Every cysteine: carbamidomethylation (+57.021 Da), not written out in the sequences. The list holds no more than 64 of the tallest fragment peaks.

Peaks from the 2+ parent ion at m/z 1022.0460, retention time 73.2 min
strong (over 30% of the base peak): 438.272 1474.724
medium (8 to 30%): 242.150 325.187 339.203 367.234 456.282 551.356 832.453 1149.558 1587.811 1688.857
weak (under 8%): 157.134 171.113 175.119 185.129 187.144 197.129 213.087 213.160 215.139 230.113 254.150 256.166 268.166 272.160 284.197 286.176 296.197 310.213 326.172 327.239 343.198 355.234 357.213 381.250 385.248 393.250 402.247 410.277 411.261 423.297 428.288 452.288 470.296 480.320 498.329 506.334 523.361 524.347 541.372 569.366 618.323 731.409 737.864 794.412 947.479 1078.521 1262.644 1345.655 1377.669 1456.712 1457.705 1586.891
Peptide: VAAITIPDIAMDTISENIR [99%]
Modified residues: none
Elemental formula: C88H151N23O30S
Bonds covered: 15 of 18
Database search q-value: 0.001
From protein: Glyoxylate/hydroxypyruvate reductase A (ghrA, Q7N571)
Protein positions: 277-295
Protein's organism: Photorhabdus laumondii
Measured neutral mass: 2042.077 Da
Specificity: one end was not made by the enzyme
Residues the ladder does not order: V1-A2, S15-E16, N17-I18
Ion assignments: 175.119 = y1, 402.247 = y3, 618.323 = y5, 731.409 = y6, 832.453 = y7, 947.479 = y8, 1078.521 = y9, 1149.558 = y10, 1262.644 = y11, 1377.669 = y12, 1474.724 = y13, 737.864 = y13^2, 1587.811 = y14, 794.412 = y14^2, 1688.857 = y15, 171.113 = b2, 242.150 = b3, 355.234 = b4, 456.282 = b5, 569.366 = b6, 1456.712 = y13-18, 1457.705 = y13-17, 438.272 = b5-18, 551.356 = b6-18, 327.239 = a4, 428.288 = a5, 541.372 = a6, 157.134 = int. AI-28, 185.129 = int. AI, 187.144 = int. IT-28, 197.129 = int. IT-18, 213.087 = int. PD, 215.139 = int. IT, 256.166 = int. AAI, 268.166 = int. AIT-18, 286.176 = int. AIT, 326.172 = int. IPD, 357.213 = int. AAIT

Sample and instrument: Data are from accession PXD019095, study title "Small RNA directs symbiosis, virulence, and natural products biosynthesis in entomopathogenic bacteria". The origin of the sample is Photorhabdus laumondii. The study examines how the Hfq-dependent small RNA ArcZ controls specialized metabolite production in entomopathogenic bacteria by base-pairing with the mRNA of the repressor HexA. Label-free proteomics of bacterial cell pellets was used alongside transcriptomics to describe the regulon. Protein digestion was performed with trypsin. Acquired on Q Exactive.